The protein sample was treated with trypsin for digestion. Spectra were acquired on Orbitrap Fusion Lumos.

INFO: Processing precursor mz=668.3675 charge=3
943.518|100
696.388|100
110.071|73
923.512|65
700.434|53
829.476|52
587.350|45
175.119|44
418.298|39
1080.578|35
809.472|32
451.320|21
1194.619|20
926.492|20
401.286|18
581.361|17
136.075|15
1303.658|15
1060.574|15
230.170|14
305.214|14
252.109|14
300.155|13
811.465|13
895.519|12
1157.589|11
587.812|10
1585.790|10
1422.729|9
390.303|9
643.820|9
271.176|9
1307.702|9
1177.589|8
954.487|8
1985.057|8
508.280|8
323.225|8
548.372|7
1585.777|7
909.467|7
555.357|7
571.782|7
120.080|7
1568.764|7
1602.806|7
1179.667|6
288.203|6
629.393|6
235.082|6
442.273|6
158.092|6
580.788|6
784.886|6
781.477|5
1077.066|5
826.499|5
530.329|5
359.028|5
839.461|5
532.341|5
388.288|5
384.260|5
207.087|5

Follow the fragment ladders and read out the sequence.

Converting the precursor at m/z 668.3675 (3+) to neutral mass gives 2002.081 Da.

The y series goes from the C-terminus, and its starting value is water plus a proton (19.018):
y1 175.119: +156.101 = R
y2 288.203: +113.084 = L/I
y3 401.286: +113.083 = L/I
y4 530.329: +129.043 = E
y5 587.350: +57.021 = G
y6 700.434: +113.084 = L/I
y7 829.476: +129.042 = E
y8 943.518: +114.042 = N
y9 1080.578: +137.060 = H
y10 1194.619: +114.041 = N
y11 1307.702: +113.083 = L/I
y12 1422.729: +115.027 = D
y13 1585.790: +163.061 = Y
Delta (MH+ - last y): 417.30 = L/I with the terminal +304.21

Stepping through the b ions from the N-terminus, beginning from a proton (1.007):
b1 418.298: +417.291 = L/I with the terminal +304.21
b2 581.361: +163.063 = Y
b3 696.388: +115.027 = D
b4 809.472: +113.084 = L/I
b5 923.512: +114.040 = N
b6 1060.574: +137.062 = H
b8 1303.658: +243.084 = a gap that fits D + Q, or E + N, or G + W (order open)
b ion 1602.806: +299.148 = a gap that fits L/I + W (order open)
From: last b ion; to: whole peptide (MH+ - H2O); difference: 382.27 = a gap, not read here

The spectrum matches [TMTpro]-LYDLNHNEIGELIR, whose calculated mass is 2002.081 Da. Note that the steps do not separate L from I.

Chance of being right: 99%
Assigned peaks:
175.12  y1
288.20  y2
401.29  y3
530.33  y4
587.35  y5
700.43  y6
829.48  y7
943.52  y8
1080.58  y9
1194.62  y10
1307.70  y11
1422.73  y12
1585.79  y13
418.30  b1
581.36  b2
696.39  b3
809.47  b4
923.51  b5
1060.57  b6
587.81  b7²⁺
1303.66  b8
1602.81  b11
158.09  y1-NH3
271.18  y2-NH3
384.26  y3-NH3
811.47  y7-H2O
926.49  y8-NH3
1177.59  y10-NH3
1568.76  y13-NH3
784.89  y13-NH3²⁺
1157.59  b7-NH3
643.82  b8-NH3²⁺
1585.78  b11-NH3
390.30  a1
781.48  a4
895.52  a5
252.11  internal NH
300.16  internal EIG
110.07  imm. H
136.08  imm. Y
305.21  cleaved tag